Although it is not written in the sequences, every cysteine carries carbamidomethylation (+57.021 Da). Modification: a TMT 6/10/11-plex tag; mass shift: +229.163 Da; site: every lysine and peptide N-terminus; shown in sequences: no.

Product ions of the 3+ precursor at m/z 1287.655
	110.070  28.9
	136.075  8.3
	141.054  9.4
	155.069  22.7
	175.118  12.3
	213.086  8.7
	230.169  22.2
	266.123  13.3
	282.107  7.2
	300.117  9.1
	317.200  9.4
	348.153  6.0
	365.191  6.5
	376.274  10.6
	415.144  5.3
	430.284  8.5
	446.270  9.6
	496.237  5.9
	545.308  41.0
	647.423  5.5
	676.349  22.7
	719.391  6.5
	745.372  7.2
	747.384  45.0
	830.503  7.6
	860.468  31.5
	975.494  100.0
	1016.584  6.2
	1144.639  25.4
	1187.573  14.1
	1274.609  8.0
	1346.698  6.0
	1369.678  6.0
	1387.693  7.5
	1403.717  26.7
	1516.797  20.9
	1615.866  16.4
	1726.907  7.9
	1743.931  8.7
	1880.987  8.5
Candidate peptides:
1) SLDMAIDPDSLTYTVQHQVLGSDQWTALVTGLR isolated at M+1 (90%)
Molecular formula: C167[13C]4H272N43[15N]O55S
Monoisotopic mass: 3858.9665 Da
Cleavages seen: 21 of 32
Neutral mass: 3859.943 Da (M+1 peak)
Fragment matches:
	110.070  28.9 imm(H)
	136.075  8.3 imm(Y)
	141.054  9.4 none
	155.069  22.7 none
	175.118  12.3 y1
	213.086  8.7 int DP
	230.169  22.2 whole tag
	266.123  13.3 int QH
	282.107  7.2 int PDS-H2O
	300.117  9.1 int PDS
	317.200  9.4 b1
	348.153  6.0 none
	365.191  6.5 int VQH
	376.274  10.6 none
	415.144  5.3 int DPDS
	430.284  8.5 b2
	446.270  9.6 y4
	496.237  5.9 none
	545.308  41.0 b3
	647.423  5.5 none
	676.349  22.7 b4
	719.391  6.5 a5
	745.372  7.2 none
	747.384  45.0 b5
	830.503  7.6 y8
	860.468  31.5 b6
	975.494  100.0 b7
	1016.584  6.2 y9
	1144.639  25.4 y10
	1187.573  14.1 b9
	1274.609  8.0 b10
	1346.698  6.0 y12
	1369.678  6.0 b11-H2O
	1387.693  7.5 b11
	1403.717  26.7 y13
	1516.797  20.9 y14
	1615.866  16.4 y15
	1726.907  7.9 y16-NH3
	1743.931  8.7 y16
	1880.987  8.5 y17

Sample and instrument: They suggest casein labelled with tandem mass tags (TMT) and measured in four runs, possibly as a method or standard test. Proteins were proteolysed with trypsin. Fragmentation type: HCD.